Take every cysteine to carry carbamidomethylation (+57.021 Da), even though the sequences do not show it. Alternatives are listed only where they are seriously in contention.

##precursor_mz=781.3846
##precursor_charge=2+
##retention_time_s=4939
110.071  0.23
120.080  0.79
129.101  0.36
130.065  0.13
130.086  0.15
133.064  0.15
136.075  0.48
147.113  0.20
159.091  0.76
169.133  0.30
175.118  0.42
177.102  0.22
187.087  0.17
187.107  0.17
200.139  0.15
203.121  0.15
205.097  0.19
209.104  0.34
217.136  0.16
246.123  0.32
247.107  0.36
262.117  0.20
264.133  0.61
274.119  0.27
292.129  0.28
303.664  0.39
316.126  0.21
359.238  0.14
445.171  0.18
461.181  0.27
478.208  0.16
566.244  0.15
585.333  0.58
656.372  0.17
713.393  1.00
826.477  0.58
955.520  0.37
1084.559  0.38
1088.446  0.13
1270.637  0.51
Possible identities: {"QYWEELGAPEALR": 0.99}
Elemental formula: C71H104N18O22 | Mass error: -1.7 ppm | Bonds covered: 9 of 12
Annotation: 136.075 -> Y immonium, 159.091 -> W immonium, 175.118 -> y1, 264.133 -> a2, 274.119 -> b2-H2O, 292.129 -> b2, 316.126 -> int. WE, 359.238 -> y3, 445.171 -> int. WEE, 461.181 -> b3-NH3, 478.208 -> b3, 585.333 -> y5, 656.372 -> y6, 713.393 -> y7, 826.477 -> y8, 955.520 -> y9, 1084.559 -> y10, 1270.637 -> y11

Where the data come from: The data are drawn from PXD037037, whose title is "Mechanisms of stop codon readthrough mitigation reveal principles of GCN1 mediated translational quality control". Species in the dataset: Caenorhabditis elegans and Homo sapiens. Digested with trypsin. Fragmentation: HCD; instrument: Q Exactive HF.